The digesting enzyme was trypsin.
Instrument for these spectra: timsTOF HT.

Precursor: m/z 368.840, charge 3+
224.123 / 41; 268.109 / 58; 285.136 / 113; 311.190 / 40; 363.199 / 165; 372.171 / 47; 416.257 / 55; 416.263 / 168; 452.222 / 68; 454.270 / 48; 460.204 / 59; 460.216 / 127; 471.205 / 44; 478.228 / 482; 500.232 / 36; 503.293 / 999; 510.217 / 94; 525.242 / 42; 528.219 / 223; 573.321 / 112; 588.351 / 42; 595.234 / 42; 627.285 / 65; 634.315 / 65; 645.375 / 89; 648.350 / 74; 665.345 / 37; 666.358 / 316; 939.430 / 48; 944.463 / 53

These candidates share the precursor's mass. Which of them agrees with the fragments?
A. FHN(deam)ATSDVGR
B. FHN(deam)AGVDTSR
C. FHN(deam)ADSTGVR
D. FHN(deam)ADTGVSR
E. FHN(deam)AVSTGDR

Pick B, FHN(deam)AGVDTSR. b and y ion matches: 3 for A, 7 for B, 3 for C, 3 for D and 3 for E.

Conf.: 0.95
Assigned peaks: 285.136 is b2; 363.199 is y3; 372.171 is a3; 460.216 is y4-H2O; 471.205 is b4; 478.228 is y4; 510.217 is b5-H2O; 528.219 is b5; 627.285 is b6; 634.315 is y6; 939.430 is y9-H2O